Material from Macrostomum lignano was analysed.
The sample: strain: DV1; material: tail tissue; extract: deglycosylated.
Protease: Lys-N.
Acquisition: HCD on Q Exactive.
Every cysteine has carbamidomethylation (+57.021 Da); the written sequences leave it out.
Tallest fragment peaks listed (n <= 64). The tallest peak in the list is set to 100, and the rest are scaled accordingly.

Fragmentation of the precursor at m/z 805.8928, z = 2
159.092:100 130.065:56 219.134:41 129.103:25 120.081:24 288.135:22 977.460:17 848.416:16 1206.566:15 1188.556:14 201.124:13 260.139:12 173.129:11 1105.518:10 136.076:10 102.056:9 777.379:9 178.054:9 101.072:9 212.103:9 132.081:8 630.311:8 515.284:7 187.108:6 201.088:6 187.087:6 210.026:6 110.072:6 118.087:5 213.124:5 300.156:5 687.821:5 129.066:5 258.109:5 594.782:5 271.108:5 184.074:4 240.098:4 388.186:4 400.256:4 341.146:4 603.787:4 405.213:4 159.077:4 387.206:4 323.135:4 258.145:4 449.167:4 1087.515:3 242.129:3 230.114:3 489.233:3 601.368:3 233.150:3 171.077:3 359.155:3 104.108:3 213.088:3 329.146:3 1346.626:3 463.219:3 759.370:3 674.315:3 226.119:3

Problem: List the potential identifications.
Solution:
  KSLADDFAEQTWTV (0.99)

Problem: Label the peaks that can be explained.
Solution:
mz,ion
118.087,y1+
219.134,y2+
405.213,y3+
400.256,b4+
515.284,b5+
630.311,b6+
777.379,b7+
848.416,b8+
977.460,b9+
489.233,b9++
1105.518,b10+
1206.566,b11+
603.787,b11++
201.124,y2-H2O+
387.206,y3-H2O+
759.370,b7-H2O+
1087.515,b10-H2O+
1188.556,b11-H2O+
594.782,b11-H2O++
687.821,b12-H2O++
201.088,internal AE
212.103,internal QT-H2O
230.114,internal QT
240.098,internal EQ-H2O
258.109,internal EQ
260.139,internal TW-CO
288.135,internal TW
300.156,internal LAD
329.146,internal AEQ
341.146,internal EQT-H2O
359.155,internal EQT
449.167,internal ADDF
101.072,Q immonium
102.056,E immonium
120.081,F immonium
159.092,W immonium

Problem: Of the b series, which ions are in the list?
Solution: b4, b5, b6, b7, b8, b9, b10 and b11.

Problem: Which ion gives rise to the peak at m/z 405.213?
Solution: The signal at m/z 405.213 is annotated y3+: the last 3 residues (WTV), charge 1+.